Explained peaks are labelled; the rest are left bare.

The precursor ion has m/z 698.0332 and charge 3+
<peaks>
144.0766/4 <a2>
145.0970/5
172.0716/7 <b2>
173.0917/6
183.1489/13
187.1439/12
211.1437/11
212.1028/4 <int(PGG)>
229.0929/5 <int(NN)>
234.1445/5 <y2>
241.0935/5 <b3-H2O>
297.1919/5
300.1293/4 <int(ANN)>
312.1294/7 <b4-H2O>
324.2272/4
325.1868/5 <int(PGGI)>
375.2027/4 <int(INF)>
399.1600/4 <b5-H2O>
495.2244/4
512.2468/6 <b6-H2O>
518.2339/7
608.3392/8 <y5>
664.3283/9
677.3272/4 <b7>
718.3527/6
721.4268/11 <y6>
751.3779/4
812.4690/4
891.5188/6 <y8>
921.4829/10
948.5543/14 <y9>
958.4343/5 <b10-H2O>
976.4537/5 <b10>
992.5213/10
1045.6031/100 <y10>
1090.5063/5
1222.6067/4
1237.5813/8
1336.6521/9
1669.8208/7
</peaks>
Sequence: (+57.02)-GGSASIFANNAPGGIINFISK [40%]; else other [60%]
Neutral mass: 2091.078 Da

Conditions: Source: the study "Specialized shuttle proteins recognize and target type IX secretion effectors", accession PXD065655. The sample material stems from Flavobacterium johnsoniae. The sample: strain: CJ1827 (streptomycin-resistant derivative of ATCC 17061); material: cell lysate; medium: Casitone Yeast Extract (CYE); extract: anti-GFP co-immunoprecipitation after DSSO cross-linking. The protein sample was treated with trypsin for digestion. Measurements were performed with Q Exactive Plus as the instrument. Processing: isotope clusters collapsed and converted to charge 1; other peaks left as measured.